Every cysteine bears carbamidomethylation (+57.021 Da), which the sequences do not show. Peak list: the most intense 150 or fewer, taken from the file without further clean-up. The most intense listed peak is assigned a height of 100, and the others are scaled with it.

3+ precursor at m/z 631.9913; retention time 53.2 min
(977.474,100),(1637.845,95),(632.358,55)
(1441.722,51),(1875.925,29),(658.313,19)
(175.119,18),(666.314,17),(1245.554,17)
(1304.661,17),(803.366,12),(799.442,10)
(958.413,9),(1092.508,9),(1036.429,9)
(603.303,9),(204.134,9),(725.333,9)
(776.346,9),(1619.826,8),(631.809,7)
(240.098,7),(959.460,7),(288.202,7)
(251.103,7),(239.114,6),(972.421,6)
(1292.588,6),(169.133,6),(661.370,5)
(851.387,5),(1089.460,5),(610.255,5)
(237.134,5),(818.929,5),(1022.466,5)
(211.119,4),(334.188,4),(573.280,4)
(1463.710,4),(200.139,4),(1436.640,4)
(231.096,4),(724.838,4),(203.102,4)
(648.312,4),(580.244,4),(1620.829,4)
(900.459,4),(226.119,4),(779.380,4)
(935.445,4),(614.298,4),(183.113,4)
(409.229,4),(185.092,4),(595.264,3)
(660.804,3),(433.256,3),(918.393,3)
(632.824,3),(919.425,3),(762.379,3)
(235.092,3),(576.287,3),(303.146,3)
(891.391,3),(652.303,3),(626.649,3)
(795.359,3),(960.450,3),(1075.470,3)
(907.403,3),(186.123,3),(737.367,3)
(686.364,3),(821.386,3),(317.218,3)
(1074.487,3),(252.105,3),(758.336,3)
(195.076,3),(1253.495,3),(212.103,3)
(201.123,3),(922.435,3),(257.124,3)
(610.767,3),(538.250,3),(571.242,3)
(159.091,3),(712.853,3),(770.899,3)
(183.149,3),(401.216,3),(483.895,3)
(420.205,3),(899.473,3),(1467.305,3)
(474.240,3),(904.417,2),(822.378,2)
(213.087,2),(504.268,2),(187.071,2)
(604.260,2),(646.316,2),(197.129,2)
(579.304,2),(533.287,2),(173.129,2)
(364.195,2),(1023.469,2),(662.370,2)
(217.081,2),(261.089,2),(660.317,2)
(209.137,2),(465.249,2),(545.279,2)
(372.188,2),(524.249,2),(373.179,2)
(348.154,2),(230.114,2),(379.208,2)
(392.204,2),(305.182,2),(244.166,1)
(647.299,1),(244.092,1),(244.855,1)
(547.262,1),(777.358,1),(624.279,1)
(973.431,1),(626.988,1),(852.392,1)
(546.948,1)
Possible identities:
1. QQPVHVLN(deam)YRPSPSDR - almost certain
PTMs: deamidation on N8 | Elemental formula: C82H128N26O26 | Monoisotopic mass: 1892.9493 Da | Share of listed intensity explained: 48% | Precursor neutral mass: 1892.952 Da | Order taken from the database: Y9-R10, P11-D15
Assigned peaks:
y1 +R	175.119
y6	658.313
y8 +YR	977.474
y9 +N(deam)	1092.508
y10++ +L	603.303
y11 +V	1304.661
y12 +H	1441.722
y13++ +V	770.899
y14 +P	1637.845
b2 +QQ	257.124
y8-H2O	959.460
y8-NH3	960.450
y9-H2O	1074.487
y9-NH3	1075.470
y9-NH3++	538.250
y12-NH3++	712.853
y13-NH3++	762.379
y14-H2O	1619.826
b2-H2O	239.114
b2-NH3	240.098
b5-NH3	573.280
b8-H2O	899.473
b8-NH3	900.459
internal PV-CO	169.133
internal PS	185.092
internal PV	197.129
internal QP	226.119
internal VH	237.134
internal PVH	334.188
internal PVHV	433.256
internal HVLN(deam)	465.249
internal PVHVLN(deam)	661.370
internal PVHVLN(deam) isotope	662.370
y14-H2O isotope	1620.829

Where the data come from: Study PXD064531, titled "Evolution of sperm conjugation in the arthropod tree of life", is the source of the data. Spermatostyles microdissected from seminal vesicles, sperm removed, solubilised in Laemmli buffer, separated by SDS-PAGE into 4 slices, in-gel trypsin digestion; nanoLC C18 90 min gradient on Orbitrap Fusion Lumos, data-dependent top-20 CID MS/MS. Sample conditions: organism: Cuerna striata; material: spermatostyles (pooled from several males); extract: SDS-PAGE gel slice, in-gel tryptic digest; fraction: gel slice 2. Digestion enzyme: trypsin. The mass spectrometer used for acquisition was Orbitrap Fusion Lumos.